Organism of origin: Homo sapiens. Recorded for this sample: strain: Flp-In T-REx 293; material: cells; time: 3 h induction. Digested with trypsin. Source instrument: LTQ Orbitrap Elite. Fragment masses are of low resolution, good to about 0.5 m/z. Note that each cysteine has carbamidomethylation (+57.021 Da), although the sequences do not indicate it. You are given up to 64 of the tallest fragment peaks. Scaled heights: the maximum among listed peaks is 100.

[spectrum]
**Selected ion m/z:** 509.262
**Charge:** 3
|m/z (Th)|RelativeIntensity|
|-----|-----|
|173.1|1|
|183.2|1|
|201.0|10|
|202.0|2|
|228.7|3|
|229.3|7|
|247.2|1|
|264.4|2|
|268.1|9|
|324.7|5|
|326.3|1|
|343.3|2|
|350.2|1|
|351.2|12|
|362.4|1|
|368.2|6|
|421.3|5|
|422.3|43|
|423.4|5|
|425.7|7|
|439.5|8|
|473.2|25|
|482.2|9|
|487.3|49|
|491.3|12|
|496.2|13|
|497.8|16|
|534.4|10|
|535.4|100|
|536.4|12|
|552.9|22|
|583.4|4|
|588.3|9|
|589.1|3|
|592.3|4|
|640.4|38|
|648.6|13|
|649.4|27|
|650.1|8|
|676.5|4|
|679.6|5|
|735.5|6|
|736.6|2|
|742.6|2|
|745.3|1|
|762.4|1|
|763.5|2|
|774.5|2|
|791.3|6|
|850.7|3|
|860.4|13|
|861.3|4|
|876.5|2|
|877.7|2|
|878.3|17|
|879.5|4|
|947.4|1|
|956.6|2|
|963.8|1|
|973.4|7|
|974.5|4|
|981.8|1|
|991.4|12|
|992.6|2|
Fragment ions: 535.4 -> y_5; 487.3 -> b_9-H2O^2+; 422.3 -> y_4; 640.4 -> y_12-H2O^2+; 649.4 -> y_12^2+; 552.9 -> b_10^2+; 878.3 -> b_8; 860.4 -> b_8-H2O; 496.2 -> b_9^2+; 491.3 -> y_9^2+; 351.2 -> y_3; 536.4 -> y_5 isotope; 991.4 -> b_9; 268.1 -> y_5^2+; 588.3 -> b_11^2+; 439.5 -> b_8^2+; 229.3 -> b_2; 973.4 -> b_9-H2O; 425.7 -> y_8^2+; 735.5 -> y_7; 368.2 -> y_7^2+; 791.3 -> b_7; 324.7 -> y_6^2+; 423.4 -> y_4 isotope; 583.4 -> y_11-H2O^2+; 879.5 -> b_8 isotope; 592.3 -> y_11^2+; 974.5 -> b_9-H2O isotope; 343.3 -> b_3; 736.6 -> y_7 isotope
Best hit: DLNSDMDSILASLK[Label:2H(4)]
Match probability: 0.99
Other contenders: -
Modified residues: a SILAC label on K14
Intensity explained: 76%
Cleavages seen: 9 of 13
Taxon: Homo sapiens
Neutral mass: 1524.764 Da
Order not fixed by the main ion series: D1-L2, S4-D5, S12-K14